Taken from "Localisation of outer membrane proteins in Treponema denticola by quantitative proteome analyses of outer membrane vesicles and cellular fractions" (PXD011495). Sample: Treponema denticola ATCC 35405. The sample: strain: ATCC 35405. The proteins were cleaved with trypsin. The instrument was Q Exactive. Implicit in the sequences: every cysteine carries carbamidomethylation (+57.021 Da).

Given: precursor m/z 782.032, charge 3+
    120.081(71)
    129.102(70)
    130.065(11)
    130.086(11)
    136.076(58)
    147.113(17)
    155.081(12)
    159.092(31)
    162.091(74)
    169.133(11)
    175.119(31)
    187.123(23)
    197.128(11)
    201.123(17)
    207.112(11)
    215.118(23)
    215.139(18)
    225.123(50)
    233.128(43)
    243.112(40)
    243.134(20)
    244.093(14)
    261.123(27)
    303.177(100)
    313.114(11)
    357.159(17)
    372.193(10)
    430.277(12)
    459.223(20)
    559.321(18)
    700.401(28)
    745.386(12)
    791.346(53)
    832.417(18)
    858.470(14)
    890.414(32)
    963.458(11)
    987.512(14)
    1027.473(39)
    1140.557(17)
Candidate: [Acetyl]-FAQDSVTGPMQLHVGANMDQR, 0.35; or something unlisted, 0.65
Measured neutral mass: 2343.074 Da
Matched peaks:
    120.081(71) (F immonium)
    129.102(70) (none)
    130.065(11) (none)
    130.086(11) (none)
    136.076(58) (none)
    147.113(17) (none)
    155.081(12) (internal GP)
    159.092(31) (none)
    162.091(74) (a1)
    169.133(11) (none)
    175.119(31) (y1)
    187.123(23) (none)
    197.128(11) (none)
    201.123(17) (internal VT)
    207.112(11) (none)
    215.118(23) (none)
    215.139(18) (none)
    225.123(50) (none)
    233.128(43) (a2)
    243.112(40) (b2-H2O)
    243.134(20) (none)
    244.093(14) (internal QD)
    261.123(27) (b2)
    303.177(100) (y2)
    313.114(11) (none)
    357.159(17) (internal PMQ)
    372.193(10) (none)
    430.277(12) (none)
    459.223(20) (none)
    559.321(18) (none)
    700.401(28) (none)
    745.386(12) (none)
    791.346(53) (none)
    832.417(18) (none)
    858.470(14) (none)
    890.414(32) (y8)
    963.458(11) (none)
    987.512(14) (none)
    1027.473(39) (y9)
    1140.557(17) (y10)